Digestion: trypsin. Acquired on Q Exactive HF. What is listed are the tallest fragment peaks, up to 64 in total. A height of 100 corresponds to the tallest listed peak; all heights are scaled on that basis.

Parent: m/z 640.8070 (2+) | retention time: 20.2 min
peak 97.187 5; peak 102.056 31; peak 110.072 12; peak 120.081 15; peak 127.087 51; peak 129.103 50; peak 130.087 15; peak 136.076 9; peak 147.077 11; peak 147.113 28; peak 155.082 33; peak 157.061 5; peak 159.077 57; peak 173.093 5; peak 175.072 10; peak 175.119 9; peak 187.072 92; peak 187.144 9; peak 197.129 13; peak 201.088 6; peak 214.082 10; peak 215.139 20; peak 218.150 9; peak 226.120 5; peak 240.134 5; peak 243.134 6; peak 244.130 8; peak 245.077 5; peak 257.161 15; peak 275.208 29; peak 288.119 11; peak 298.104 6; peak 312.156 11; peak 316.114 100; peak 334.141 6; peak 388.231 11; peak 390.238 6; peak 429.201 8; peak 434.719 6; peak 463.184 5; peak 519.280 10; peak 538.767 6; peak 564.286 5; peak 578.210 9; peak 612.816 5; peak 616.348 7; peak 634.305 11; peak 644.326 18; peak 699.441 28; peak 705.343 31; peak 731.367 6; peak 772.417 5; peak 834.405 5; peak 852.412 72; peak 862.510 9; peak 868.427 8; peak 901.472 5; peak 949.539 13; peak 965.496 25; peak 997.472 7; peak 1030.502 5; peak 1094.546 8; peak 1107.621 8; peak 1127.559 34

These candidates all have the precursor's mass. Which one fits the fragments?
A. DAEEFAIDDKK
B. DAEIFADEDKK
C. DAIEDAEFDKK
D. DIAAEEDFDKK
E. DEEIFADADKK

B; DAEIFADEDKK. Compare the matched b and y ions: 7 for A, 12 for B, 7 for C, 3 for D and 4 for E.

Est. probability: 0.99
Fragment matches: 316.114 b3, 187.072 b2, 852.412 y7, 159.077 a2, 129.103 y1-H2O, 705.343 y6, 102.056 imm(E), 275.208 y2, 147.113 y1, 965.496 y8, 215.139 int. EI-CO, 120.081 imm(F), 130.087 y1-NH3, 634.305 y5, 288.119 a3, 519.280 y4, 1094.546 y9, 429.201 b4, 244.130 int. DK, 201.088 int. AE, 390.238 y3, 538.767 y9-H2O 2+, 298.104 b3-H2O, 243.134 int. EI, 334.141 int. FAD, 834.405 y7-H2O, 173.093 int. AE-CO, 245.077 int. DE, 463.184 int. FADE